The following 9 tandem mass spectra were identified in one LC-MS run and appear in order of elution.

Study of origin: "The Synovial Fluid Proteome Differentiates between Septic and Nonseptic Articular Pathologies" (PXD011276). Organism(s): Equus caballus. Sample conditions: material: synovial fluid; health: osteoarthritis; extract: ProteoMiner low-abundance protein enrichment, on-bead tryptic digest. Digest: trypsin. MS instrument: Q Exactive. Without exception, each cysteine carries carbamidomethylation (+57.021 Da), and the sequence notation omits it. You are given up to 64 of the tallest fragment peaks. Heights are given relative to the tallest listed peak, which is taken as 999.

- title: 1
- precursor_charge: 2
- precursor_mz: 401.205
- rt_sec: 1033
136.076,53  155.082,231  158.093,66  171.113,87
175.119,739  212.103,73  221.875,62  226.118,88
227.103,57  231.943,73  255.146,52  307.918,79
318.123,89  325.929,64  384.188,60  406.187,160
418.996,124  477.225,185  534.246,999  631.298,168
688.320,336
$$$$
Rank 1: IGPGAACR, confident
Share of listed intensity explained: 84%
Bonds covered: 6 of 7
Protein: Integrin beta-like protein 1 (ITGBL1, A0A9L0SZM1)
Location: 34-41
Residues the ladder does not order: A6-C7
Ion assignments: 175.12 [y1]; 406.19 [y3]; 477.23 [y4]; 534.25 [y5]; 631.30 [y6]; 688.32 [y7]; 171.11 [b2]; 158.09 [y1-NH3]; 318.12 [y2-NH3]; 155.08 [GP internal]; 212.10 [GPG internal]; 226.12 [PGA internal]

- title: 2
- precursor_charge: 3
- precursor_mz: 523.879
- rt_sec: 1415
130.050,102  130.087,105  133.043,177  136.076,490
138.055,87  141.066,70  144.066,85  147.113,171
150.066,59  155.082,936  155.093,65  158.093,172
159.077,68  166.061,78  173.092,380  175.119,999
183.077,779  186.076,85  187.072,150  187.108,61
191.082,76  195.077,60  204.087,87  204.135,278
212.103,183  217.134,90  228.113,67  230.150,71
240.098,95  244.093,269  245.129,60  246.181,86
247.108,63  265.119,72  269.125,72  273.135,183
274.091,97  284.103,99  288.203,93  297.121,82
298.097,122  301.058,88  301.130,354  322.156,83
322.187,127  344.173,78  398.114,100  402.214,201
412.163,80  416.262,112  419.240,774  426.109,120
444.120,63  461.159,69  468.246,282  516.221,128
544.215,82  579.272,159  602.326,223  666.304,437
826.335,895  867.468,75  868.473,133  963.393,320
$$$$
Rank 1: EAGGEYHCSCPFR, confident
Share of listed intensity explained: 60%
Bonds covered: 7 of 12
Protein: Sushi, nidogen and EGF-like domain-containing protein 1 (SNED1, F6RXB8)
Location: 604-616
Residues the ladder does not order: E1-Y6
Ion assignments: 175.12 [y1]; 322.19 [y2]; 419.24 [y3]; 579.27 [y4]; 666.30 [y5]; 826.34 [y6]; 963.39 [y7]; 158.09 [y1-NH3]; 402.21 [y3-NH3]; 183.08 [b2-H2O]; 240.10 [b3-H2O]; 297.12 [b4-H2O]; 173.09 [a2]; 159.08 [GE-CO internal]; 187.07 [GE internal]; 217.13 [PF-CO internal]; 244.09 [GGE internal]; 245.13 [PF internal]; 273.14 [YH-CO internal]; 298.10 [HC internal]; 301.13 [YH internal]; 461.16 [YHC internal]; 133.04 [imm. C(cam)]; 136.08 [imm. Y]

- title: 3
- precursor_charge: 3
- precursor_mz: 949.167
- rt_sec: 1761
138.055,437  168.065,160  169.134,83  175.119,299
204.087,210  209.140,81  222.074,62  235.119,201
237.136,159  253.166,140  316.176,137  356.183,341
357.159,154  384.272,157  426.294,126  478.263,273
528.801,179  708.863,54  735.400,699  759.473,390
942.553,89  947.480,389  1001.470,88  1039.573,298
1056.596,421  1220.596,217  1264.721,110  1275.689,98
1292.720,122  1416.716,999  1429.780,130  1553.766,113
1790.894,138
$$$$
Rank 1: LRRPIAFSDHVHPVCLPDKETTTR, fairly confident
Share of listed intensity explained: 70%
Bonds covered: 9 of 23
Protein: Prothrombin (F2, F7BFJ1)
Location: 468-491
Residues the ladder does not order: L1-R3, P4-D9, H10-V11, P13-V14, C15-L16, P17-D18, K19-E20
Ion assignments: 175.12 [y1]; 478.26 [y4]; 735.40 [y6]; 947.48 [y8]; 1220.60 [y10]; 1416.72 [y12]; 708.86 [y12²⁺]; 1553.77 [y13]; 426.29 [b3]; 1056.60 [b9]; 528.80 [b9²⁺]; 1292.72 [b11]; 1429.78 [b12]; 253.17 [b2-NH3]; 1039.57 [b9-NH3]; 1275.69 [b11-NH3]; 1264.72 [a11]; 209.14 [HV-CO internal]; 235.12 [HP internal]; 237.14 [HV internal]; 357.16 [PVC internal]

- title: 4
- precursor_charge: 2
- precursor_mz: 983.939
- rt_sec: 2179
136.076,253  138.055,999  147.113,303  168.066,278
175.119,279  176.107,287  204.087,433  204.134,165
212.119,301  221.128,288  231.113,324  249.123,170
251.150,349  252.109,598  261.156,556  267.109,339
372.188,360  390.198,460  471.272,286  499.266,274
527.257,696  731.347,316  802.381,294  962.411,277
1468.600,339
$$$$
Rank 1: FTIHNNMFCAGFHEGGK, confident
Share of listed intensity explained: 69%
Bonds covered: 10 of 16
Protein: Coagulation factor IX (F9, F6RFT9)
Location: 384-400
Residues the ladder does not order: F1-T2, I3-H4, N5-F8, G11-F12
Ion assignments: 147.11 [y1]; 204.13 [y2]; 261.16 [y3]; 390.20 [y4]; 527.26 [y5]; 731.35 [y7]; 802.38 [y8]; 962.41 [y9]; 1468.60 [y13]; 249.12 [b2]; 499.27 [b4]; 372.19 [y4-H2O]; 231.11 [b2-H2O]; 221.13 [a2]; 471.27 [a4]; 251.15 [IH internal]; 252.11 [HN internal]; 267.11 [HE internal]

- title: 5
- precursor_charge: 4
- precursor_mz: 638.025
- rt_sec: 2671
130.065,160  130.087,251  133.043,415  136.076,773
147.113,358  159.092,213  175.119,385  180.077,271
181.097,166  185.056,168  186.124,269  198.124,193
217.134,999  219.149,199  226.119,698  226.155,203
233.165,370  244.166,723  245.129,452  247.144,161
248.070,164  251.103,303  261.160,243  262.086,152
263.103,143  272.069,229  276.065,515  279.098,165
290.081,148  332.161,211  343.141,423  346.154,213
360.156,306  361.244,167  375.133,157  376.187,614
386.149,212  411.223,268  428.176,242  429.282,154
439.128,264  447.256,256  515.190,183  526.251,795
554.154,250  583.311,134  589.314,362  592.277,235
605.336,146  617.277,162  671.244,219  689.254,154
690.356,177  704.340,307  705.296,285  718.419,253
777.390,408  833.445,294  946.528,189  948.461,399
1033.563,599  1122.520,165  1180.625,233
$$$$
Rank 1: LFDYCDVPQCESSPFDCGKPK, fairly confident
Share of listed intensity explained: 39%
Bonds covered: 9 of 20
Protein: Plasminogen (PLG, P80010)
Location: 79-99
Residues the ladder does not order: L1-F2, Y4-E11, P14-F15, G18-K19
Ion assignments: 147.11 [y1]; 244.17 [y2]; 429.28 [y4]; 589.31 [y5]; 704.34 [y6]; 948.46 [y8]; 1122.52 [y10]; 261.16 [b2]; 376.19 [b3]; 130.09 [y1-NH3]; 226.16 [y2-H2O]; 617.28 [y11-H2O²⁺]; 233.17 [a2]; 332.16 [SPF internal]; 346.15 [CGK internal]; 360.16 [PFD internal]; 375.13 [CDV internal]; 386.15 [PQC internal]; 439.13 [DYC internal]; 515.19 [PQCE internal]; 554.15 [DYCD internal]; 689.25 [PQCESS internal]; 133.04 [imm. C(cam)]; 136.08 [imm. Y]

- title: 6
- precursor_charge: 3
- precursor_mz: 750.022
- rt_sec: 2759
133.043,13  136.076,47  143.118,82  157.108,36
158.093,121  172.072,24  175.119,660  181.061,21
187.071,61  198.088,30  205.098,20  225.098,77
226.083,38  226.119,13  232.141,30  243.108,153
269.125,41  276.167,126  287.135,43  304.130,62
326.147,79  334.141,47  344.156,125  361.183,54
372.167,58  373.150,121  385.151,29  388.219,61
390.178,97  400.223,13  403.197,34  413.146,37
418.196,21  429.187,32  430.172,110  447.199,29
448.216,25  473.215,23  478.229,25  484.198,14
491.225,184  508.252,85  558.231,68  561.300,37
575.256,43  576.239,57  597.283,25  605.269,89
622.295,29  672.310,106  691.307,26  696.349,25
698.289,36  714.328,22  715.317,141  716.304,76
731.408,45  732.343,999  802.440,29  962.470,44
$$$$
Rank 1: TMHNLVSENM[Oxidation]LCAGILGDTR, confident
Share of listed intensity explained: 25%
Bonds covered: 10 of 19
Protein: Vitamin K-dependent protein C (PROC, Q28380)
Location: 99-118
Residues the ladder does not order: T1-N4, S7-L11, G14-I15, G17-D18
Ion assignments: 175.12 [y1]; 276.17 [y2]; 448.22 [y4]; 561.30 [y5]; 731.41 [y7]; 802.44 [y8]; 962.47 [y9]; 484.20 [b4]; 597.28 [b5]; 696.35 [b6]; 157.11 [y1-H2O]; 158.09 [y1-NH3]; 205.10 [a2]; 133.04 [imm. C(cam)]

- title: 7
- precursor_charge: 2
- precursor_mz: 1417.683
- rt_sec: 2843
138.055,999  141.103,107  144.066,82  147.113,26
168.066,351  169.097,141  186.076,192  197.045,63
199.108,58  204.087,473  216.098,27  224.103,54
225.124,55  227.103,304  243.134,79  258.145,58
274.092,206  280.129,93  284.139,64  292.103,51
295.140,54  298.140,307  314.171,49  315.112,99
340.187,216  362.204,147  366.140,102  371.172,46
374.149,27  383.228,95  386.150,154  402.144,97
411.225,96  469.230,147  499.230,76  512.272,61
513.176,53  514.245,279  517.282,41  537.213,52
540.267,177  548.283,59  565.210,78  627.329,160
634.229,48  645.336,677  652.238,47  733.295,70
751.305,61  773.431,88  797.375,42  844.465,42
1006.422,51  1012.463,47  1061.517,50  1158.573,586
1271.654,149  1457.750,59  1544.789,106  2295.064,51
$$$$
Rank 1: APELEPSGCYSVSSVLPGCAKPWSQK, confident
Share of listed intensity explained: 54%
Bonds covered: 15 of 25
Residues the ladder does not order: A1-P2, P6-V12, S14-V15, G18-C19, S24-Q25
Ion assignments: 147.11 [y1]; 362.20 [y3]; 548.28 [y4]; 645.34 [y5]; 773.43 [y6]; 844.47 [y7]; 1061.52 [y9]; 1158.57 [y10]; 1271.65 [y11]; 1457.75 [y13]; 1544.79 [y14]; 169.10 [b2]; 298.14 [b3]; 411.23 [b4]; 540.27 [b5]; 258.15 [y2-NH3]; 627.33 [y5-H2O]; 280.13 [b3-H2O]; 141.10 [a2]; 383.23 [a4]; 512.27 [a5]; 315.11 [PGC internal]; 340.19 [PEL internal]; 371.17 [PWS internal]; 386.15 [PGCA internal]; 402.14 [PSGC internal]; 469.23 [PELE internal]; 499.23 [PWSQ internal]; 514.25 [PGCAK internal]; 565.21 [PSGCY internal]; 652.24 [PSGCYS internal]

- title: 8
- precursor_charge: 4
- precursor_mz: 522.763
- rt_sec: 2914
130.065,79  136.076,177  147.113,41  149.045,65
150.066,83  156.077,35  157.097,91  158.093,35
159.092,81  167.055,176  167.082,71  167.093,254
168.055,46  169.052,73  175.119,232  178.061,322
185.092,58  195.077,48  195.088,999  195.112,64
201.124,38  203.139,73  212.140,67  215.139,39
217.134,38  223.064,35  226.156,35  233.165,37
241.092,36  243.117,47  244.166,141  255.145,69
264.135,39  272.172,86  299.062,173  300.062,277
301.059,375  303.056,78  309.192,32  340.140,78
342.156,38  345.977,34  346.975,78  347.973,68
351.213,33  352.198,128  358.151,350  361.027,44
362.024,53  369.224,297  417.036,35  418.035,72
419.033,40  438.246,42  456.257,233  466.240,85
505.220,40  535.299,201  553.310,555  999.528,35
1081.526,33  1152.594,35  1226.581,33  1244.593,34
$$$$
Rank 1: GHYFWM[Oxidation]LRPFSPPSPPR, confident
Share of listed intensity explained: 56%
Bonds covered: 8 of 16
Protein: SMB domain-containing protein (F6VTD3)
Location: 133-149
Residues the ladder does not order: G1-H2, W5-P12
Ion assignments: 175.12 [y1]; 272.17 [y2]; 369.22 [y3]; 456.26 [y4]; 553.31 [y5]; 195.09 [b2]; 358.15 [b3]; 505.22 [b4]; 158.09 [y1-NH3]; 255.15 [y2-NH3]; 351.21 [y3-H2O]; 352.20 [y3-NH3]; 438.25 [y4-H2O]; 535.30 [y5-H2O]; 340.14 [b3-H2O]; 167.09 [a2]; 157.10 [SP-CO internal]; 167.08 [SP-H2O internal]; 185.09 [SP internal]; 195.11 [PP internal]; 136.08 [imm. Y]; 159.09 [imm. W]

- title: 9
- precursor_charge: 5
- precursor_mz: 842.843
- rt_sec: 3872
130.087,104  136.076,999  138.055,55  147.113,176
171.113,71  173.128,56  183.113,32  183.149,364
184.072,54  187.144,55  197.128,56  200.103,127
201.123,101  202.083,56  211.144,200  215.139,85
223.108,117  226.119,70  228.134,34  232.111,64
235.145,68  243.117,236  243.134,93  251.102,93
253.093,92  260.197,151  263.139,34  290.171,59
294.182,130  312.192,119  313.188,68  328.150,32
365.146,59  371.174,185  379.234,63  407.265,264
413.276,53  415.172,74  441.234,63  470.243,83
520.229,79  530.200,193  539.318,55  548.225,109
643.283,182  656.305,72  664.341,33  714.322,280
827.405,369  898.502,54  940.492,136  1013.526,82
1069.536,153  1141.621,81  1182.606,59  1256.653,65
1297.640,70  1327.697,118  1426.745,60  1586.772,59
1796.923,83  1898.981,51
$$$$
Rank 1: YNHDIALLELDKPLTLNSYVTPICVADKDYTNIFLK, confident
Share of listed intensity explained: 85%
Bonds covered: 20 of 35
Protein: Coagulation factor IX (F9, F6RFT9)
Location: 308-343
Residues the ladder does not order: Y1-H3, K12-T21, P22-I23, Y30-I33
Ion assignments: 147.11 [y1]; 260.20 [y2]; 407.27 [y3]; 898.50 [y7]; 1013.53 [y8]; 1141.62 [y9]; 1256.65 [y10]; 1327.70 [y11]; 664.34 [y11²⁺]; 1426.75 [y12]; 1586.77 [y13]; 1796.92 [y15]; 415.17 [b3]; 530.20 [b4]; 643.28 [b5]; 714.32 [b6]; 827.41 [b7]; 940.49 [b8]; 1069.54 [b9]; 1182.61 [b10]; 1297.64 [b11]; 130.09 [y1-NH3]; 171.11 [VA internal]; 173.13 [VT-CO internal]; 183.11 [VT-H2O internal]; 183.15 [PL-CO internal]; 184.07 [NS-H2O internal]; 187.14 [LT-CO internal]; 197.13 [LT-H2O internal]; 201.12 [VT internal]; 202.08 [NS internal]; 211.14 [PL internal]; 215.14 [LT internal]; 223.11 [SY-CO internal]; 228.13 [LN internal]; 235.15 [YV-CO internal]; 243.13 [LE internal]; 251.10 [SY internal]; 253.09 [HD internal]; 263.14 [YV internal]; 294.18 [PLT-H2O internal]; 312.19 [PLT internal]; 365.15 [NSY internal]; 371.17 [PIC internal]; 470.24 [PICV internal]; 539.32 [PLTLN internal]; 656.31 [PICVAD internal]; 136.08 [imm. Y]